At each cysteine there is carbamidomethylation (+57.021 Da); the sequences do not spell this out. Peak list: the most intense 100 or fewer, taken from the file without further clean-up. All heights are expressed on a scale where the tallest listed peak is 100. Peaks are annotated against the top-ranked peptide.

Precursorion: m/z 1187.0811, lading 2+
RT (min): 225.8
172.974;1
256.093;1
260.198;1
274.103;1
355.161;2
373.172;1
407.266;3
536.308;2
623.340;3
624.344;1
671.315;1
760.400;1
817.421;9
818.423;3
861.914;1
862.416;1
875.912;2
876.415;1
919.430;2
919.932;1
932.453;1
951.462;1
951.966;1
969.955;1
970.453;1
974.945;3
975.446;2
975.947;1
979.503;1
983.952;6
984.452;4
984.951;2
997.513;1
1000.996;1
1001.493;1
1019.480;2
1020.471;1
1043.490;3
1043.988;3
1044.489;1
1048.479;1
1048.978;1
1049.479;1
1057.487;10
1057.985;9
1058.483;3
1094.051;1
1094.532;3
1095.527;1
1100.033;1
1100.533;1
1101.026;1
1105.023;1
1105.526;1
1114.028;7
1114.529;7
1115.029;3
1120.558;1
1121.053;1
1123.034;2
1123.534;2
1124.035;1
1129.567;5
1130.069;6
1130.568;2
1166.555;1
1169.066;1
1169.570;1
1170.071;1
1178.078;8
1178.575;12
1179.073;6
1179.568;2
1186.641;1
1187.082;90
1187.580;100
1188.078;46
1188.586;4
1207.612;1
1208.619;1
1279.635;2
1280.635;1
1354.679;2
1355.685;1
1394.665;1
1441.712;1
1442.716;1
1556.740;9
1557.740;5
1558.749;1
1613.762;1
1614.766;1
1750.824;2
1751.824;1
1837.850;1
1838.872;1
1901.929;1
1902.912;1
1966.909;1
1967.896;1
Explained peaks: 260.20 (y2) | 407.27 (y3) | 536.31 (y4) | 623.34 (y5) | 760.40 (y6) | 817.42 (y7) | 932.45 (y8) | 1019.48 (y9) | 1166.56 (y10) | 1279.64 (y11) | 1394.67 (y12) | 1901.93 (y16) | 951.46 (y16++) | 1001.00 (y17++) | 1094.05 (y19++) | 1129.57 (y20++) | 274.10 (b3) | 373.17 (b4) | 979.50 (b9) | 1094.53 (b10) | 1207.61 (b11) | 1354.68 (b12) | 1441.71 (b13) | 1556.74 (b14) | 1613.76 (b15) | 1750.82 (b16) | 875.91 (b16++) | 1837.85 (b17) | 919.43 (b17++) | 1966.91 (b18) | 983.95 (b18++) | 1057.49 (b19++) | 1114.03 (b20++) | 1120.56 (y20-H2O++) | 256.09 (b3-H2O) | 355.16 (b4-H2O) | 974.95 (b18-H2O++) | 1048.48 (b19-H2O++) | 1105.02 (b20-H2O++) | 1178.08 (prec-H2O++) | 1187.08 (prec++) | 624.34 (y5 13C) | 818.42 (y7 13C) | 876.42 (b16++ 13C) | 919.93 (b17++ 13C) | 951.97 (y16++ 13C) | 975.45 (b18-H2O++ 13C) | 975.95 (b18-H2O++ 13C2) | 984.45 (b18++ 13C) | 984.95 (b18++ 13C2) | 1001.49 (y17++ 13C) | 1048.98 (b19-H2O++ 13C) | 1049.48 (b19-H2O++ 13C2) | 1057.99 (b19++ 13C) | 1058.48 (b19++ 13C2) | 1095.53 (b10 13C) | 1105.53 (b20-H2O++ 13C) | 1114.53 (b20++ 13C) | 1115.03 (b20++ 13C2) | 1121.05 (y20-H2O++ 13C) | 1130.07 (y20++ 13C) | 1130.57 (y20++ 13C2) | 1178.58 (prec-H2O++ 13C) | 1179.07 (prec-H2O++ 13C2) | 1179.57 (prec-H2O++ 13C3) | 1187.58 (prec++ 13C) | 1188.08 (prec++ 13C2) | 1188.59 (prec++ 13C3) | 1208.62 (b11 13C) | 1280.64 (y11 13C) | 1355.69 (b12 13C) | 1442.72 (b13 13C) | 1557.74 (b14 13C) | 1558.75 (b14 13C2) | 1614.77 (b15 13C) | 1751.82 (b16 13C) | 1967.90 (b18 13C)
Rank 1: DASVVGFFRDLFSDGHSEFLK
Estimated confidence: very high
Modified residues: none
Calculated mass: 2372.1437 Da
Intensity explained: 94%
Bonds covered: 17 of 20
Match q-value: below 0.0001
Species: Mus musculus
Neutral mass: 2372.148 Da
Order not fixed by the main ion series: G6-R9

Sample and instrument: This sample is of Mus musculus origin. Sample details: material: primary hepatocytes; genotype: liver-specific Cluh knockout. Protease for the digest: trypsin. Spectra were acquired by HCD fragmentation; the instrument was Q Exactive.